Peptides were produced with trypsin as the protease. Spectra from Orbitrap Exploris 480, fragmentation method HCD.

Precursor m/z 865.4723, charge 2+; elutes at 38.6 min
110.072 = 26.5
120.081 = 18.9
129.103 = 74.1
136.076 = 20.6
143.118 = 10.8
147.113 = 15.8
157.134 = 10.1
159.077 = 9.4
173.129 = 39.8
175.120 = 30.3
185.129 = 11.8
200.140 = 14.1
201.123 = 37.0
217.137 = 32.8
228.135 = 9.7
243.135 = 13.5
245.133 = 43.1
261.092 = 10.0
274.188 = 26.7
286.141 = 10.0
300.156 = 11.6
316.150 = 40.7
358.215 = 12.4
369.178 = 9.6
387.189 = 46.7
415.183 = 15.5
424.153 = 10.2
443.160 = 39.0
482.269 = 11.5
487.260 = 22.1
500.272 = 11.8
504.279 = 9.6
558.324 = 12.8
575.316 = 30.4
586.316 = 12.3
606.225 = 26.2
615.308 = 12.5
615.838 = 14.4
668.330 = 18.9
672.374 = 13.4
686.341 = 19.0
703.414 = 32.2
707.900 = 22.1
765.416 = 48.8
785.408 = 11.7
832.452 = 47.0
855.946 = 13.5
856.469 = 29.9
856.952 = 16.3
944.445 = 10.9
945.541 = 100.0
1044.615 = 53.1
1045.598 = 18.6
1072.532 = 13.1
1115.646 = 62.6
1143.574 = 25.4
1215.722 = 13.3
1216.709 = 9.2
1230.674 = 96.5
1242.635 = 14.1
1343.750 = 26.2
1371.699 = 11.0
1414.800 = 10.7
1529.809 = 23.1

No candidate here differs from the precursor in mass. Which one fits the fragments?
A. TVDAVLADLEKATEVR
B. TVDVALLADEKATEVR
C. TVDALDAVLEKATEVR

C. Matched b and y fragment ions: 17 for A, 12 for B and 25 for C.

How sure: high
Fragment assignments: 157.134 is internal AL-CO, 173.129 is a(2), 175.120 is y(1), 185.129 is internal AL, 200.140 is internal KA, 201.123 is b(2), 243.135 is internal LE, 274.188 is y(2), 286.141 is internal VDA, 300.156 is internal DAL, 316.150 is b(3), 369.178 is b(4)-H2O, 387.189 is b(4), 415.183 is internal DALD, 482.269 is b(5)-H2O, 487.260 is y(4)-NH3, 500.272 is b(5), 504.279 is y(4), 558.324 is y(10)++, 575.316 is y(5), 615.308 is b(6), 615.838 is y(11)++, 668.330 is b(7)-H2O, 672.374 is y(12)++, 686.341 is b(7), 703.414 is y(6), 707.900 is y(13)++, 765.416 is y(14)++, 785.408 is b(8), 832.452 is y(7), 856.469 is parent-H2O++, 856.952 is parent-NH3++, 945.541 is y(8), 1044.615 is y(9), 1115.646 is y(10), 1230.674 is y(11), 1343.750 is y(12), 1414.800 is y(13), 1529.809 is y(14)